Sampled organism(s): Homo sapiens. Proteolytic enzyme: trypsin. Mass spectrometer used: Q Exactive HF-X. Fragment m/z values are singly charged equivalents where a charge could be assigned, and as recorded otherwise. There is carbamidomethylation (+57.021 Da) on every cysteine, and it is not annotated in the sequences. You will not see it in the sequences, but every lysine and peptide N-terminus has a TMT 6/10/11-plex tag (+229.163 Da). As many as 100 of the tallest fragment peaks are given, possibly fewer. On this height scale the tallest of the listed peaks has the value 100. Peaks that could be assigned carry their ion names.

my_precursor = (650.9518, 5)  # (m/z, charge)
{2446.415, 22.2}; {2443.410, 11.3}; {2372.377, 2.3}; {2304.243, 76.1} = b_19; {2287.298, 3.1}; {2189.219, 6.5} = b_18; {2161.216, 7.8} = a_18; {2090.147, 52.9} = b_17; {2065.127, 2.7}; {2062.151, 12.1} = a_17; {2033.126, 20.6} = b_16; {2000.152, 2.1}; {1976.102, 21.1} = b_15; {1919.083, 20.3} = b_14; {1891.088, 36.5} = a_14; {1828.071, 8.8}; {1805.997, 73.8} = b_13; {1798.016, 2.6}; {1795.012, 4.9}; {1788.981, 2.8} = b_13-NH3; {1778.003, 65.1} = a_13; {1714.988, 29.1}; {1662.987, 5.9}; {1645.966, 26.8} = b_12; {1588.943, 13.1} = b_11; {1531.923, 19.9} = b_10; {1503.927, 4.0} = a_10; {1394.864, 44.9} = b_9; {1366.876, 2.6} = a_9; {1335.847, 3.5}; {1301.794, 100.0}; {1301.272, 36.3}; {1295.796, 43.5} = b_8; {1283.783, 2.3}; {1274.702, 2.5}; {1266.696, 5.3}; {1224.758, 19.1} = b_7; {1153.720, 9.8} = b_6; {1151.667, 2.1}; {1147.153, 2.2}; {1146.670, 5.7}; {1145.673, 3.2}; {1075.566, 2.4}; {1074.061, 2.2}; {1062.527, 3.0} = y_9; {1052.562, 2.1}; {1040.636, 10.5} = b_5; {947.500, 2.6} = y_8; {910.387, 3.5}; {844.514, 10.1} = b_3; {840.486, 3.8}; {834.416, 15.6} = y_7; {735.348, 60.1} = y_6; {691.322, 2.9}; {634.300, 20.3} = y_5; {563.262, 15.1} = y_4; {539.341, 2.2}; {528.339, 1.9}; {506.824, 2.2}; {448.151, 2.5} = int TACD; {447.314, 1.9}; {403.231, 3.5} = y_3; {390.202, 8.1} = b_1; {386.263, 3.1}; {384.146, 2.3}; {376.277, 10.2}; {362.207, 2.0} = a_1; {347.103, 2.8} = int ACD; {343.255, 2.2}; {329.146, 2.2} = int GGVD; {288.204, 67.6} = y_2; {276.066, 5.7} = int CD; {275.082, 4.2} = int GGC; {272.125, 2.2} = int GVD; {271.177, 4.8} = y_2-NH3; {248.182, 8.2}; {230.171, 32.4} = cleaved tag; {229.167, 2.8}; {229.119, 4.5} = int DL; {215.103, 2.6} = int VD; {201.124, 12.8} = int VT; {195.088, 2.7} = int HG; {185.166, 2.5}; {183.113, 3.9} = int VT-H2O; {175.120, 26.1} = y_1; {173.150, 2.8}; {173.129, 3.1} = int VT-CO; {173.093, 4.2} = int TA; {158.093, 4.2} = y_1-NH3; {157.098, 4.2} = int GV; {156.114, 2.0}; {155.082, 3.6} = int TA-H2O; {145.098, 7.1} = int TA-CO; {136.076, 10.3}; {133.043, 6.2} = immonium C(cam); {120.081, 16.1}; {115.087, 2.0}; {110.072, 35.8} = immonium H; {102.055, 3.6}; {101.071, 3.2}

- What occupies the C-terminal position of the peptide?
  Arginine [R].

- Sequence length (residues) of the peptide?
  Its length is 27 residues.

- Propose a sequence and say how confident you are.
  1. CPKPVIAAVHGGCIGGGVDLVTACDIR - 0.99

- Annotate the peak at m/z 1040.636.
  The annotation at m/z 1040.636 is b_5, which stands for the first 5 residues (CPKPV), charge 1+.

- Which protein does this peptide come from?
  Delta(3,5)-Delta(2,4)-dienoyl-CoA isomerase, mitochondrial (ECH1, Q13011), residues 159 to 185.

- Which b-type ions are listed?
  b1, b3, b5, b6, b7, b8, b9, b10, b11, b12, b13, b14, b15, b16, b17, b18 and b19.

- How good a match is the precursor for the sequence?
  Theoretical m/z = 650.9511, thus error = +1.1 ppm.